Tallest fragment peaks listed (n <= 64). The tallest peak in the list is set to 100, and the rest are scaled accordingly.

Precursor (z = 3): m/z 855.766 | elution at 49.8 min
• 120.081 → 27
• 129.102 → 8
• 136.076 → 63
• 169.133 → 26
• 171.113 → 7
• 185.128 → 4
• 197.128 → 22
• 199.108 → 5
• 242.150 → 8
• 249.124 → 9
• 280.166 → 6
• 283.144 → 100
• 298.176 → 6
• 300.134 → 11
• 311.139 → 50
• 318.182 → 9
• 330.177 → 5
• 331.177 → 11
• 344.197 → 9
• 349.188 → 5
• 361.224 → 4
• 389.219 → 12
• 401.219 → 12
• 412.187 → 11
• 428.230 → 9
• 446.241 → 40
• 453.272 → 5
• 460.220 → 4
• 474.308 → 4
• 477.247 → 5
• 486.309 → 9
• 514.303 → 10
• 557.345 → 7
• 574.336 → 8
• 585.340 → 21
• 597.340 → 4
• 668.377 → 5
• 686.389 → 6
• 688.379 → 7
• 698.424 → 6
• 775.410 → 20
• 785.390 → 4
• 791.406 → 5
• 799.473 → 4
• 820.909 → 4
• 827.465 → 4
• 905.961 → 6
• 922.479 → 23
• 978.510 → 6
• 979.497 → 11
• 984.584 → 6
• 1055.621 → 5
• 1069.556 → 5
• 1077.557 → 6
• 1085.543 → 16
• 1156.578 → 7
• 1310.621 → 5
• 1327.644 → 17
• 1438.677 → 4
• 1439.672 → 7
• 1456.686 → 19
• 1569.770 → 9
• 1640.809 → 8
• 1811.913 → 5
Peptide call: YFTPVFGLAIEGNAYFSNKPW[+15.9949]K
Conf.: leaning
Neutral mass: 2564.276 Da
Labelled peaks: 349.188 is y2 +W[+15.9949]K; 446.241 is y3 +P; 574.336 is y4 +K; 688.379 is y5 +N; 775.410 is y6 +S; 922.479 is y7 +F; 1085.543 is y8 +Y; 1156.578 is y9 +A; 1327.644 is y11 +GN; 1456.686 is y12 +E; 1569.770 is y13 +I; 785.390 is y13++; 1640.809 is y14 +A; 820.909 is y14++; 905.961 is y16++ +GL; 979.497 is y17++ +F; 1077.557 is y19++ +PV; 311.139 is b2 +YF; 412.187 is b3 +T; 129.102 is y1-H2O; 331.177 is y2-H2O; 428.230 is y3-H2O; 1310.621 is y11-NH3; 1438.677 is y12-H2O; 1439.672 is y12-NH3; 978.510 is b9-H2O; 283.144 is a2; 169.133 is internal PV-CO; 171.113 is internal GL; 185.128 is internal LA; 197.128 is internal PV; 199.108 is internal TP; 242.150 is internal GLA; 249.124 is internal FT; 280.166 is internal TPV-H2O; 298.176 is internal TPV; 300.134 is internal PW[+15.9949]; 318.182 is internal FGL; 330.177 is internal SNK; 344.197 is internal PVF; 389.219 is internal FGLA; 401.219 is internal PVFG; 477.247 is internal FSNK; 514.303 is internal PVFGL; 585.340 is internal PVFGLA; 120.081 is immonium F; 136.076 is immonium Y

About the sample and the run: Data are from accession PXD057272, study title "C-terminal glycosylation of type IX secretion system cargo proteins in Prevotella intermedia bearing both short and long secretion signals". Material from Prevotella intermedia ATCC 25611 = DSM 20706 was analysed. Sample details: strain: ATCC 25611; medium: brain-heart infusion and tryptic soy broth with hemin, vitamin K and cysteine; time: 24 h growth. The enzyme used for digestion was trypsin. Acquired on Orbitrap Fusion Lumos.